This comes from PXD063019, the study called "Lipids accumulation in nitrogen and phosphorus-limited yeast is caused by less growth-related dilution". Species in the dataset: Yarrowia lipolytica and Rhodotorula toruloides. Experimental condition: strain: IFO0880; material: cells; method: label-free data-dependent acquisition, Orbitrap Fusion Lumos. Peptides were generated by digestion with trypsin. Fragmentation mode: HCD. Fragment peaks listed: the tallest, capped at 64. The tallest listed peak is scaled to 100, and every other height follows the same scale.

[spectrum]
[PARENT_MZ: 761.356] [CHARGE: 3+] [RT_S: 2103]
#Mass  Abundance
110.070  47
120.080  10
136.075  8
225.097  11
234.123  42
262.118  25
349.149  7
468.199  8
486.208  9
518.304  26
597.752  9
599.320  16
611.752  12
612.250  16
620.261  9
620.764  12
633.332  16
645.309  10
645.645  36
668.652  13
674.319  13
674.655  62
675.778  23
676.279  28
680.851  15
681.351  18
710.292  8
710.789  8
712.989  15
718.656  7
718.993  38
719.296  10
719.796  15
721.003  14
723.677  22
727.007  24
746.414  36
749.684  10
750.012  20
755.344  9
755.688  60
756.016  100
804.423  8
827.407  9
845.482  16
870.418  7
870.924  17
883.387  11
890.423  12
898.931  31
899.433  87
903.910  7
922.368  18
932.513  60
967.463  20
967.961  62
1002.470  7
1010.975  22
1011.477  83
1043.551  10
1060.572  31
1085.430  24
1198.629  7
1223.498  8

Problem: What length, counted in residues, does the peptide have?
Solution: 19 residues.

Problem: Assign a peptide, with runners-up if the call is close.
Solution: {"NFSHGSYEYHQSVIDNTRK": "99%"}

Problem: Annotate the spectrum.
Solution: 756.016 (parent-17^3 isotope), 755.688 (parent-17^3), 932.513 (y8), 110.070 (imm H), 234.123 (a2), 746.414 (y6), 898.931 (y15^2), 1060.572 (y9), 676.279 (b11^2 isotope), 518.304 (y4), 262.118 (b2), 1085.430 (b9), 675.778 (b11^2), 1010.975 (y17^2), 967.463 (y16^2), 681.351 (y11^2 isotope), 922.368 (b8), 633.332 (y5), 612.250 (b6-18), 845.482 (y7), 599.320 (y10^2), 680.851 (y11^2), 719.796 (b12^2 isotope), 674.319 (y17^3), 611.752 (b10^2), 890.423 (y15-17^2), 225.097 (SH internal), 645.309 (y16^3), 120.080 (imm F), 1043.551 (y9-17), 719.296 (b12^2), 486.208 (b4), 710.789 (b12-18^2 isotope), 136.075 (imm Y), 710.292 (b12-18^2), 468.199 (b4-18), 1002.470 (y17-17^2), 349.149 (b3), 870.418 (y14^2)